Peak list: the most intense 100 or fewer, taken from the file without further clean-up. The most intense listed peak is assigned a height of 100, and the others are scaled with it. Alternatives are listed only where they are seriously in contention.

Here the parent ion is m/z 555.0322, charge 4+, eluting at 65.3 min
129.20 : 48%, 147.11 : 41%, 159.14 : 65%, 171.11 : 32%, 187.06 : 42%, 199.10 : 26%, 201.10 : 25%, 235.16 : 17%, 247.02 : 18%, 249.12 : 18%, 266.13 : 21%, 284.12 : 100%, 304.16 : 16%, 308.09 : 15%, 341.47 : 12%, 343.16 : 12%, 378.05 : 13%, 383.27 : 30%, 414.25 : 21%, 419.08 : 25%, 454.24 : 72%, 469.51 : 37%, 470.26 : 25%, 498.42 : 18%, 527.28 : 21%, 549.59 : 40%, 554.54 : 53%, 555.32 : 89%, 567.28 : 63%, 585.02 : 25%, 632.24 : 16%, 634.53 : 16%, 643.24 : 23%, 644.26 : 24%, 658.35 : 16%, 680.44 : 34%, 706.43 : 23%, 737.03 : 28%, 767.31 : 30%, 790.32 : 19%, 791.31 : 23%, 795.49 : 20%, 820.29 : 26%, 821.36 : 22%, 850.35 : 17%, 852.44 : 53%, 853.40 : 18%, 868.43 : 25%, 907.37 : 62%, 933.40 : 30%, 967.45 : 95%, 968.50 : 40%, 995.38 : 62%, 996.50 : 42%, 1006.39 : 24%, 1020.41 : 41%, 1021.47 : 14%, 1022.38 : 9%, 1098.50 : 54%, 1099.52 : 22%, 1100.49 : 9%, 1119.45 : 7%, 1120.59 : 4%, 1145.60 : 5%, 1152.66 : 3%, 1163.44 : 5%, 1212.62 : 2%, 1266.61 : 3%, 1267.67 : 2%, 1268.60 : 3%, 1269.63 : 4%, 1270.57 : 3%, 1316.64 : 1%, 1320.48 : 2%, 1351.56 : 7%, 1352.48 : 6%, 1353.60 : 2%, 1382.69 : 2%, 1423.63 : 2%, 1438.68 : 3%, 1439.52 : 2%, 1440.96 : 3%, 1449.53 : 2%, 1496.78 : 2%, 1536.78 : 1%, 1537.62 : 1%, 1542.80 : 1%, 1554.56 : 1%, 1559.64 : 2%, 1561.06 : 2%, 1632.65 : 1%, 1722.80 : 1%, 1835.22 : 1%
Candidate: VSGMSMKDIGIMDGDLLAVHK (confidence 99%)
Share of listed intensity explained: 42%; Bonds covered: 15 of 20; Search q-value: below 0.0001; Observed mass: 2216.100 Da; Stretches of unproven order: V1-S2, G3-K7
Interpreted peaks:
y1: 147.11
a2: 159.14
b2: 187.06
y2-18: 266.13
y2: 284.12
y3: 383.27
b8(2+): 419.08
y4: 454.24
y10(2+): 549.59
y5: 567.28
y6: 680.44
y7: 795.49
y8: 852.44
y8 iso1: 853.40
y9: 967.45
y9 iso1: 968.50
b10: 1006.39
y10: 1098.50
y10 iso1: 1099.52
b11: 1119.45
b11 iso1: 1120.59
y12: 1268.60
y14: 1496.78
b15: 1537.62

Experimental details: Cleavage enzyme: trypsin. The spectra come from Orbitrap Fusion, and fragmentation was by HCD. Fragment masses are of low resolution, good to about 0.5 m/z.